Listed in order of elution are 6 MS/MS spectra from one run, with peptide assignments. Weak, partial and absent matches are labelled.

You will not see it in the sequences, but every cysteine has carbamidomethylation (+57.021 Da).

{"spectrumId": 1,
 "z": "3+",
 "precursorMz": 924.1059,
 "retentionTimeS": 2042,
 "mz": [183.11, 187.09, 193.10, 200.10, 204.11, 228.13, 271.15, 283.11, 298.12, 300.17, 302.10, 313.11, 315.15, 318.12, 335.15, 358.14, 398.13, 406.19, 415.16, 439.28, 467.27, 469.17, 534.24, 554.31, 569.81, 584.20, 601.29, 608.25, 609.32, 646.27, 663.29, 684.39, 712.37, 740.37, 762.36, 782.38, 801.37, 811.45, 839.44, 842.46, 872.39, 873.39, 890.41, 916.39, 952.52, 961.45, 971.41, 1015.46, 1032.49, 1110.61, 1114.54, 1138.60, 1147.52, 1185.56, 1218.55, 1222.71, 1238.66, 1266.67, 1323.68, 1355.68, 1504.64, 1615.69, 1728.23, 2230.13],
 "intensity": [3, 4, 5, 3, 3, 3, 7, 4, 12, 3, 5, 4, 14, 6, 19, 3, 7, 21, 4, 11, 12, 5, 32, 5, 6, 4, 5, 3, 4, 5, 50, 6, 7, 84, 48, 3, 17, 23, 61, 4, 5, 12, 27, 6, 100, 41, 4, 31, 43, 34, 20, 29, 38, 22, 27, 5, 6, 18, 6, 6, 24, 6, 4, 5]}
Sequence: RNPVSGEVLWQGNDADAAQVEQACR
Confidence in the match: 0.99
Mods: only the fixed ones; Residues whose order the peaks leave open: R1-N2, P3-V4, G6-E7, N13-D14, C24-R25
Ions assigned: {"200.10": "int AQ", "228.13": "int QV", "271.15": "b(2)", "302.10": "int DAD", "315.15": "int WQ", "318.12": "y(2)-17", "335.15": "y(2)", "406.19": "y(3)", "415.16": "int QGND", "439.28": "a(4)", "467.27": "b(4)", "534.24": "y(4)", "554.31": "b(5)", "569.81": "b(10)^2+", "663.29": "y(5)", "712.37": "a(7)", "740.37": "b(7)", "762.36": "y(6)", "811.45": "a(8)", "839.44": "b(8)", "873.39": "y(7)-17", "890.41": "y(7)", "952.52": "b(9)", "961.45": "y(8)", "1015.46": "y(9)-17", "1032.49": "y(9)", "1110.61": "a(10)", "1138.60": "b(10)", "1147.52": "y(10)", "1218.55": "y(11)", "1238.66": "a(11)", "1266.67": "b(11)", "1323.68": "b(12)", "1504.64": "y(14)", "1615.69": "y(15)-17"}
Another precursor seems to contribute: GYDSAGLAVVDAEGHMTR [z=2] - y(7) 801.37, y(8) 916.39, y(10) 1114.54, y(11) 1185.56, y(13) 1355.68

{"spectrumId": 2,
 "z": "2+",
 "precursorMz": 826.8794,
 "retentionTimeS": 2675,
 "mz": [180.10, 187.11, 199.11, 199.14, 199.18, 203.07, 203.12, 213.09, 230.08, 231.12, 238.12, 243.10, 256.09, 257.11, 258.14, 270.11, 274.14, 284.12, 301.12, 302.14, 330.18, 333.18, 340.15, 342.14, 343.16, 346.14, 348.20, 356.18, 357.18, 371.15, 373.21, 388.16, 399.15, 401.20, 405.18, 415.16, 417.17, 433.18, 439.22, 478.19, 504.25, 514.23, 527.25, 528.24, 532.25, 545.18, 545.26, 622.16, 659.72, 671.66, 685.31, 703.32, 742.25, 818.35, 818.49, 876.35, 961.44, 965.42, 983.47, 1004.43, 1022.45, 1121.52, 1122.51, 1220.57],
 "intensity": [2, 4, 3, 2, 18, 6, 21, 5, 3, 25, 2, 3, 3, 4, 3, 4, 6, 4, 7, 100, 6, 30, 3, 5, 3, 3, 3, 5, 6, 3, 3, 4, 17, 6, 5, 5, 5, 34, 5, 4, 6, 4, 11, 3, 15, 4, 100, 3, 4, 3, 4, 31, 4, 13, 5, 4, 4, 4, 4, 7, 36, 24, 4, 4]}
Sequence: SDVMVVGFDGTPDGEK
Confidence in the match: 0.99
Mods: none; Residues whose order the peaks leave open: S1-D2, G10-T11, P12-D13, G14-K16
Ions assigned: {"199.14": "int VV", "203.07": "b(2)", "203.12": "int VM-28", "213.09": "int PD", "231.12": "int VM", "258.14": "y(2)-18", "270.11": "int PDG", "274.14": "a(3)", "284.12": "b(3)-18", "302.14": "b(3)", "330.18": "int VMV", "333.18": "y(3)", "346.14": "int DVM", "399.15": "int PDGE", "405.18": "a(4)", "415.16": "b(4)-18", "433.18": "b(4)", "504.25": "a(5)", "514.23": "b(5)-18", "527.25": "y(5)-18", "532.25": "b(5)", "545.26": "y(5)", "685.31": "y(7)-18", "703.32": "y(7)", "818.35": "y(8)", "965.42": "y(9)", "1004.43": "y(10)-18", "1022.45": "y(10)", "1121.52": "y(11)", "1220.57": "y(12)"}

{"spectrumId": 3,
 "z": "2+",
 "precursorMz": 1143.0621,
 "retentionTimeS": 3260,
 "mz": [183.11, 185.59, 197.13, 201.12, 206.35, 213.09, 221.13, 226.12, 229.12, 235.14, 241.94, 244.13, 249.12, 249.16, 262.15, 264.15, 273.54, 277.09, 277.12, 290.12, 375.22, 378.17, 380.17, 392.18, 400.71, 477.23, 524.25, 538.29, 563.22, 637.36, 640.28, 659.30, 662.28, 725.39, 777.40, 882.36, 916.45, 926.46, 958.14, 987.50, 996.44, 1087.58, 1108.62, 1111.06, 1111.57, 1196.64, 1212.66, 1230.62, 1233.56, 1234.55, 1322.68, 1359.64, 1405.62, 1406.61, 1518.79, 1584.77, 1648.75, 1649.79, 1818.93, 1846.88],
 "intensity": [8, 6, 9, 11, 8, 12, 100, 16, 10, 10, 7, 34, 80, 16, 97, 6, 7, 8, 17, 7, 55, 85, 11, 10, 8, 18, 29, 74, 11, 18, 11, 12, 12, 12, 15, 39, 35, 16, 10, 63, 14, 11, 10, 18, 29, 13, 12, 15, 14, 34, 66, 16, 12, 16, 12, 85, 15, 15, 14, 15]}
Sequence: AAM[Oxidation]ESGVATRPIADFDVYIDK
Confidence in the match: 0.90
Mods: oxidation on M3; Residues whose order the peaks leave open: A1-M3, E4-G6, A8-D16, I19-K21
Ions assigned: {"226.12": "b(3)-64", "244.13": "y(2)-18", "290.12": "b(3)", "375.22": "y(3)", "538.29": "y(4)", "563.22": "b(6)", "637.36": "y(5)", "662.28": "b(7)", "1111.06": "p-64^2+", "1111.57": "p-64^2+ M+1", "1322.68": "b(14)-64", "1584.77": "b(16)-64", "1648.75": "b(16)"}

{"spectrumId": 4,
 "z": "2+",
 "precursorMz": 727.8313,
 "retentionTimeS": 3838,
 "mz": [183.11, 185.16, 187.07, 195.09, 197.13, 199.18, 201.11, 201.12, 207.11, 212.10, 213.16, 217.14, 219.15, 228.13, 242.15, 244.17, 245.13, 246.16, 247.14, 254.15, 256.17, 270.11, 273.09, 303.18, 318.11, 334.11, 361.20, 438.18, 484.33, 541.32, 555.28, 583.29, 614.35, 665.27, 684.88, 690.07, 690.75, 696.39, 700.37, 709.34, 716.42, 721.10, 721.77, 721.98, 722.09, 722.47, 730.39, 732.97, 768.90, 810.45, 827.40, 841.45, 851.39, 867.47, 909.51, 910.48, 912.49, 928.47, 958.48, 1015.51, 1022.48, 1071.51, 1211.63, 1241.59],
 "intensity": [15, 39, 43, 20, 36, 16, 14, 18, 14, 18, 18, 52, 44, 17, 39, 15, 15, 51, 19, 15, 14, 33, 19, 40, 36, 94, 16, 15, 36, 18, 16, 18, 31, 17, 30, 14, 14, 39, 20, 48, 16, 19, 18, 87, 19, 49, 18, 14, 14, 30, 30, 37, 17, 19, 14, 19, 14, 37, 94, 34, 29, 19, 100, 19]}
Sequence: DAM[Oxidation]VPM[Oxidation]GGLLCMK
Confidence in the match: 0.75
Lower-ranked matches: DAM[Oxidation]VPMGGLLCM[Oxidation]K (0.10); another sequence or form (0.15)
Too few site-determining ions to place the modification firmly.
Ions assigned, taking the likeliest candidate: {"187.07": "b(2)", "270.11": "b(3)-64", "334.11": "b(3)", "361.20": "y(6)^2+", "438.18": "y(3)", "958.48": "y(9)-64", "1022.48": "y(9)"}

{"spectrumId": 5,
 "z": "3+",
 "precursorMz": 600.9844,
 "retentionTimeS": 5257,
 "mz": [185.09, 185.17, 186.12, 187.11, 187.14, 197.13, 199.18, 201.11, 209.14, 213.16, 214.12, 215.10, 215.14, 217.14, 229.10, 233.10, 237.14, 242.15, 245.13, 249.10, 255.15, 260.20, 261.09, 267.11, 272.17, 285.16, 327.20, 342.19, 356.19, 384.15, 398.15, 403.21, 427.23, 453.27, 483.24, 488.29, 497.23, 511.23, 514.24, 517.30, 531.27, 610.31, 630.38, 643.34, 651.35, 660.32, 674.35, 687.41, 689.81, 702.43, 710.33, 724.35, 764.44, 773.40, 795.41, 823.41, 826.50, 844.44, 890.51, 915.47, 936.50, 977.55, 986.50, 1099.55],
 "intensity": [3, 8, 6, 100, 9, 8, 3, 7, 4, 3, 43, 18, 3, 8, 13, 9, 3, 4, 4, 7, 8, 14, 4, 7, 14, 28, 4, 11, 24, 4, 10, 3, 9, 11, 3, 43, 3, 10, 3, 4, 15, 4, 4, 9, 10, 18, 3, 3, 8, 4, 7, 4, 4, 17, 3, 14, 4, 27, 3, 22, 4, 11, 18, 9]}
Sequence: DVLMEHVNVLYPMLK
Confidence in the match: 0.90
Mods: none; Residues whose order the peaks leave open: D1-V2, L3-V7, N8-V9, P12-M13, L14-K15
Ions assigned: {"187.11": "a(2)", "215.10": "b(2)", "260.20": "y(2)", "327.20": "int NVL", "342.19": "int PML", "398.15": "int MEH", "488.29": "y(4)", "511.23": "int LMEH", "651.35": "y(5)", "764.44": "y(6)", "977.55": "y(8)"}

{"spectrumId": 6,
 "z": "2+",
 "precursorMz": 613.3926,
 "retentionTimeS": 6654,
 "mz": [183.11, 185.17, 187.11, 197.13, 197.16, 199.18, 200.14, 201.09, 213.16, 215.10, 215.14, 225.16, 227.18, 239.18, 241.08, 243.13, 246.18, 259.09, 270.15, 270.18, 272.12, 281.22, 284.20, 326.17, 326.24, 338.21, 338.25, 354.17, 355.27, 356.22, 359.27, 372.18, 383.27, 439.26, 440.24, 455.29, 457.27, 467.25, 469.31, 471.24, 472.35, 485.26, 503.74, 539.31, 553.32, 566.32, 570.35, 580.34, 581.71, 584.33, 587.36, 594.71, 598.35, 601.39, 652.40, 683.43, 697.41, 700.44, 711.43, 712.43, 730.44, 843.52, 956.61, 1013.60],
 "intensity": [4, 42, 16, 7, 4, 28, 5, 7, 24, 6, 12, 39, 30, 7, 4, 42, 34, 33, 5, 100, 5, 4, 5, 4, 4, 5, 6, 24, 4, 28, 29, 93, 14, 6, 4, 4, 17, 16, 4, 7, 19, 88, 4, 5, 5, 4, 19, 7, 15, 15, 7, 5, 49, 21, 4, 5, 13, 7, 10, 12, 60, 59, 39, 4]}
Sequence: GLVLIEELLVK
Confidence in the match: 0.99
Mods: none; Residues whose order the peaks leave open: G1-V3, V10-K11
Ions assigned: {"246.18": "y(2)", "270.18": "b(3)", "326.24": "int LVL", "338.21": "int LIE-18", "354.17": "int IEE-18", "355.27": "a(4)", "356.22": "int LIE", "359.27": "y(3)", "372.18": "int IEE", "383.27": "b(4)", "455.29": "int VLIE", "472.35": "y(4)", "485.26": "int LIEE", "601.39": "y(5)", "712.43": "y(6)-18", "730.44": "y(6)", "843.52": "y(7)", "956.61": "y(8)"}

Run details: Sample conditions: organism: Escherichia coli prey with Bdellovibrio bacteriovorus predator; strain: B. bacteriovorus HD100 Δbd0875 on E. coli S17-1; material: empty bdelloplasts enriched by Percoll gradient; genotype: predator deletion of bd0875 (MIDAS adhesin). The proteins underwent trypsin digestion. Setup: Q Exactive, HCD.